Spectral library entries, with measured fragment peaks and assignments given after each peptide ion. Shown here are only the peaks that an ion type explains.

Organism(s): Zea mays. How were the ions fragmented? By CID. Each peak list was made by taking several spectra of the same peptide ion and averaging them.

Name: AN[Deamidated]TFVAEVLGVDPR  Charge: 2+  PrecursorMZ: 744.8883
mz 272.163 intensity 63 = y2 | mz 387.190 intensity 14 = y3 | mz 407.190 intensity 24 = a4 | mz 417.170 intensity 20 = b4-H2O | mz 419.223 intensity 12 = TFVA internal | mz 435.179 intensity 29 = b4 |
mz 463.212 intensity 13 = N[Deamidated]TFV internal | mz 506.250 intensity 17 = a5 | mz 516.237 intensity 12 = b5-H2O | mz 534.235 intensity 17 = b5 | mz 543.281 intensity 36 = y5 | mz 605.292 intensity 14 = b6 |
mz 656.365 intensity 51 = y6 | mz 706.334 intensity 16 = a7 | mz 734.332 intensity 32 = b7 | mz 736.375 intensity 16 = parent-NH3++ | mz 755.429 intensity 61 = y7 | mz 815.379 intensity 9 = b8-H2O |
mz 833.397 intensity 26 = b8 | mz 884.470 intensity 68 = y8 | mz 955.505 intensity 100 = y9 | mz 1054.570 intensity 25 = y10 | mz 1201.647 intensity 22 = y11
Certainty: 99%

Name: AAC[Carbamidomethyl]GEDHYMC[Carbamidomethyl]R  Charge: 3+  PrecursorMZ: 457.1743
mz 383.652 intensity 13 = y5++ | mz 439.150 intensity 12 = GEDH internal | mz 466.181 intensity 43 = y3 | mz 496.683 intensity 14 = y7-H2O++ | mz 505.689 intensity 11 = y7++ | mz 534.196 intensity 49 = y8++ |
mz 605.206 intensity 18 = y9-H2O++ | mz 605.699 intensity 38 = y9-NH3++ | mz 614.211 intensity 92 = y9++ | mz 629.244 intensity 100 = y4 | mz 649.731 intensity 26 = y10++ | mz 766.298 intensity 61 = y5 |
mz 881.327 intensity 38 = y6 | mz 1010.369 intensity 18 = y7 | mz 1067.381 intensity 21 = y8
Certainty: 99%

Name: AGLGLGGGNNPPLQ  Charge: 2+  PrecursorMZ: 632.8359
mz 299.168 intensity 9 = b4 | mz 308.191 intensity 7 = PPL internal | mz 357.210 intensity 9 = y3 | mz 384.250 intensity 16 = a5 | mz 412.250 intensity 6 = b5 | mz 454.259 intensity 100 = y4 |
mz 526.299 intensity 5 = b7 | mz 583.312 intensity 3 = b8 | mz 624.304 intensity 6 = parent-NH3++ | mz 680.338 intensity 8 = b9-NH3 | mz 697.356 intensity 11 = b9 | mz 783.403 intensity 7 = a10 |
mz 793.387 intensity 19 = b10-H2O | mz 794.367 intensity 30 = b10-NH3 | mz 811.394 intensity 68 = b10 | mz 836.389 intensity 14 = y9-NH3 | mz 853.412 intensity 3 = y9 | mz 891.430 intensity 4 = b11-NH3 |
mz 987.498 intensity 2 = b12-H2O | mz 988.490 intensity 8 = b12-NH3 | mz 1005.496 intensity 12 = b12 | mz 1118.591 intensity 9 = b13
Certainty: 99%

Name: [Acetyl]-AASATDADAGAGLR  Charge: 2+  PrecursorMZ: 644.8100
mz 254.108 intensity 14 = b3-H2O | mz 272.118 intensity 11 = b3 | mz 288.198 intensity 3 = y2 | mz 325.148 intensity 20 = b4-H2O | mz 345.221 intensity 8 = y3 | mz 416.255 intensity 10 = y4 |
mz 444.197 intensity 7 = b5 | mz 473.274 intensity 30 = y5 | mz 500.243 intensity 4 = y11-H2O++ | mz 541.209 intensity 4 = b6-H2O | mz 543.754 intensity 19 = y12-H2O++ | mz 544.311 intensity 32 = y6 |
mz 635.794 intensity 6 = parent-H2O++ | mz 641.323 intensity 3 = y7-H2O | mz 659.338 intensity 43 = y7 | mz 730.372 intensity 55 = y8 | mz 816.335 intensity 3 = b9 | mz 845.399 intensity 79 = y9 |
mz 928.436 intensity 14 = y10-H2O | mz 929.422 intensity 3 = y10-NH3 | mz 930.441 intensity 2 = y10-NH3 isotope | mz 946.445 intensity 100 = y10 | mz 999.475 intensity 11 = y11-H2O | mz 1017.479 intensity 39 = y11 |
mz 1086.506 intensity 7 = y12-H2O | mz 1104.507 intensity 9 = y12
Certainty: 99%

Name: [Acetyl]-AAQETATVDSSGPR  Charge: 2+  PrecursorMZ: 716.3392
mz 313.144 intensity 12 = b3 | mz 416.218 intensity 26 = y4 | mz 442.181 intensity 26 = b4 | mz 503.250 intensity 20 = y5 | mz 525.223 intensity 21 = b5-H2O | mz 526.217 intensity 11 = b5-NH3 |
mz 543.233 intensity 31 = b5 | mz 596.257 intensity 31 = b6-H2O | mz 615.282 intensity 13 = y12-H2O++ | mz 615.779 intensity 18 = y12-NH3++ | mz 618.273 intensity 62 = y6 | mz 624.285 intensity 13 = y12++ |
mz 707.327 intensity 18 = parent-H2O++ | mz 818.386 intensity 100 = y8 | mz 889.429 intensity 71 = y9 | mz 990.474 intensity 89 = y10 | mz 1101.496 intensity 10 = y11-H2O | mz 1119.517 intensity 41 = y11
Certainty: 99%

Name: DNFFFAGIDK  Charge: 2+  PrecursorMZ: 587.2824
mz 230.073 intensity 16 = b2 | mz 262.134 intensity 8 = y2 | mz 267.144 intensity 6 = FF-CO internal | mz 276.129 intensity 4 = FAG internal | mz 295.138 intensity 4 = FF internal | mz 349.145 intensity 3 = a3 |
mz 357.170 intensity 4 = AGID internal | mz 360.112 intensity 5 = b3-NH3 | mz 375.218 intensity 5 = y3 | mz 377.138 intensity 14 = b3 | mz 423.196 intensity 5 = FFAG internal | mz 432.238 intensity 21 = y4 |
mz 503.274 intensity 38 = y5 | mz 507.179 intensity 5 = b4-NH3 | mz 524.204 intensity 4 = b4 | mz 578.761 intensity 4 = parent-NH3++ | mz 650.341 intensity 100 = y6 | mz 654.248 intensity 2 = b5-NH3 |
mz 797.407 intensity 82 = y7 | mz 944.474 intensity 36 = y8
Certainty: 99%